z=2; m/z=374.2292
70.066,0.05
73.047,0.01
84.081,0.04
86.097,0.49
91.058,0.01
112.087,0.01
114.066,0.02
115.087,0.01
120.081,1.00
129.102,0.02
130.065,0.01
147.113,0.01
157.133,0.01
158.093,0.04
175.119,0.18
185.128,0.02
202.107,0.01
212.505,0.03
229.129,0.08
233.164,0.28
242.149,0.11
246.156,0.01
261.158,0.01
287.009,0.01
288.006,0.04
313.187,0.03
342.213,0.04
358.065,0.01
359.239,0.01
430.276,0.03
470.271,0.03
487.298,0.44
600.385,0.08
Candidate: LFGAIAR, probability 50%; or IFGAIAR, probability 50%
These differ only by I and L, which have the same mass.
Peak assignments, taking the likeliest candidate:
70.066,0.05 (?)
73.047,0.01 (?)
84.081,0.04 (?)
86.097,0.49 (L/I immonium)
91.058,0.01 (?)
112.087,0.01 (R-NH3 immonium)
114.066,0.02 (?)
115.087,0.01 (?)
120.081,1.00 (F immonium)
129.102,0.02 (?)
130.065,0.01 (?)
147.113,0.01 (?)
157.133,0.01 (internal-AI-CO)
158.093,0.04 (y1-NH3)
175.119,0.18 (y1)
185.128,0.02 (internal-AI)
202.107,0.01 (?)
212.505,0.03 (?)
229.129,0.08 (y2-NH3)
233.164,0.28 (a2)
242.149,0.11 (internal-GAI)
246.156,0.01 (y2)
261.158,0.01 (b2)
287.009,0.01 (?)
288.006,0.04 (?)
313.187,0.03 (internal-GAIA)
342.213,0.04 (y3-NH3)
358.065,0.01 (?)
359.239,0.01 (y3)
430.276,0.03 (y4)
470.271,0.03 (y5-NH3)
487.298,0.44 (y5)
600.385,0.08 (?)

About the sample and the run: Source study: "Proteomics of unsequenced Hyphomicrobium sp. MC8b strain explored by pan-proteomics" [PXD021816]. Source organism: Hyphomicrobium sp. MC8b. Conditions of this sample: strain: MC8b; material: cells; medium: mineral minimal medium; time: exponential phase; genome: PRJEB40967. Enzyme: trypsin. Recorded on Q Exactive HF.